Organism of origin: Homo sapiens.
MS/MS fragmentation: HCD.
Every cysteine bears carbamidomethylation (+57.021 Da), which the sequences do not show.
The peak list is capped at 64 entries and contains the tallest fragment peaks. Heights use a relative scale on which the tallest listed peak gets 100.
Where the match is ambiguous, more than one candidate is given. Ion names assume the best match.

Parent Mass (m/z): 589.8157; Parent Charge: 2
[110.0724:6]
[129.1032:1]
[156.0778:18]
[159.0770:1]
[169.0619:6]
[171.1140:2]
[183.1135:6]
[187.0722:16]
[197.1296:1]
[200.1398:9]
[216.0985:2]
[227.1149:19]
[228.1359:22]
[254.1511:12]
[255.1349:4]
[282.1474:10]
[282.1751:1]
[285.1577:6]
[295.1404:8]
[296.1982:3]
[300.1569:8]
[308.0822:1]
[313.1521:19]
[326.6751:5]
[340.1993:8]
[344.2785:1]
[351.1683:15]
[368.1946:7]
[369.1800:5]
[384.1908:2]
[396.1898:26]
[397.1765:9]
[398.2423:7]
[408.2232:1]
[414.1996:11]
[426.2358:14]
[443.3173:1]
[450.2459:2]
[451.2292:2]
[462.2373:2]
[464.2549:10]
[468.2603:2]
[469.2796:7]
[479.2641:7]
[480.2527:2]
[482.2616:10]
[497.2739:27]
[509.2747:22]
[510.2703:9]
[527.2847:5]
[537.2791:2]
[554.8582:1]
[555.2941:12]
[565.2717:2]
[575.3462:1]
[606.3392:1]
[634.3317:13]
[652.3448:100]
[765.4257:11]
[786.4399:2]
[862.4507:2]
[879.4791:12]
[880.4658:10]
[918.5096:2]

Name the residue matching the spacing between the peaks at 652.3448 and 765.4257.
The match is leucine or isoleucine (L/I): gap 113.0809, residue mass 113.0841.

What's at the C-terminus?
That is histidine (H).

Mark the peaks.
| m/z | ion |
|---|---|
| 110.0724 | H immonium |
| 156.0778 | y1 |
| 159.0770 | a2 |
| 169.0619 | b2-H2O |
| 171.1140 | internal GL |
| 187.0722 | b2 |
| 200.1398 | internal LN-CO |
| 216.0985 | internal SQ |
| 227.1149 | y2 |
| 228.1359 | internal LN |
| 282.1474 | b3-H2O |
| 285.1577 | internal GLN |
| 295.1404 | internal PSQ-H2O |
| 300.1569 | b3 |
| 313.1521 | internal PSQ |
| 326.6751 | y6²⁺ |
| 340.1993 | y3 |
| 396.1898 | b4-H2O |
| 397.1765 | b4-NH3 |
| 398.2423 | internal GLNL |
| 414.1996 | b4 |
| 426.2358 | internal LPSQ |
| 450.2459 | y4-H2O |
| 451.2292 | y4-NH3 |
| 468.2603 | y4 |
| 497.2739 | internal PSQLA |
| 509.2747 | b5-H2O |
| 527.2847 | b5 |
| 537.2791 | y5-H2O |
| 555.2941 | y5 |
| 634.3317 | y6-H2O |
| 652.3448 | y6 |
| 765.4257 | y7 |
| 862.4507 | y8-NH3 |
| 879.4791 | y8 |

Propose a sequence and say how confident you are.
EGLNLPSQLAH - secure